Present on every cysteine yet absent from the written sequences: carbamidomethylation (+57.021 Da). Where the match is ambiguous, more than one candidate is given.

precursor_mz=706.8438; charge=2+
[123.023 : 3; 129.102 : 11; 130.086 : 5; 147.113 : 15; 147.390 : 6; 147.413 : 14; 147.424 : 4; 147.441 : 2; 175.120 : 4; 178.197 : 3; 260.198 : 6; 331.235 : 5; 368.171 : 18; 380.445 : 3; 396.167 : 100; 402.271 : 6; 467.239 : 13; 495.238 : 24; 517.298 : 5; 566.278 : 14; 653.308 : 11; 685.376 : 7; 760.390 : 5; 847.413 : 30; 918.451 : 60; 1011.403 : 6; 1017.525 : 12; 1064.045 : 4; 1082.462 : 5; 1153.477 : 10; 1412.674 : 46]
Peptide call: (pyro)-QFHVASAGDDAALK (high, 99%)
PTMs: cyclisation to pyroglutamate on the N-terminus | Theoretical neutral mass: 1411.6732 Da | Precursor mass error: -0.1 ppm | Intensity explained: 79% | Bonds covered: 9 of 13 | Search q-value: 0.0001 | Measured neutral mass: 1411.673 Da
Fragment assignments: b3 = 396.167, y10 = 918.451, y9 = 847.413, b4 = 495.238, a3 = 368.171, y1 = 147.113, b5 = 566.278, a4 = 467.239, y11 = 1017.525, b6 = 653.308, y1-H2O = 129.102, b12 = 1153.477, y2 = 260.198, y4 = 402.271, b10 = 1011.403, y3 = 331.235, y8 = 760.390, b11 = 1082.462, y5 = 517.298, y1-NH3 = 130.086

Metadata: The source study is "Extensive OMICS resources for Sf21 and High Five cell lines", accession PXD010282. The study's record names Spodoptera frugiperda and Trichoplusia ni. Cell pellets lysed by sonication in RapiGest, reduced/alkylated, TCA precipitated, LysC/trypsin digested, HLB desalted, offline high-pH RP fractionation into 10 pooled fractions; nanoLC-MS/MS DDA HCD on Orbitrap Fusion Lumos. The sample: strain: High Five; material: cells; extract: tryptic peptides, high pH reversed-phase prefractionated; method: MaxQuant Andromeda peak list, HCD FTMS. The digestion used trypsin. Fragment m/z values are singly charged equivalents where a charge could be assigned, and as recorded otherwise.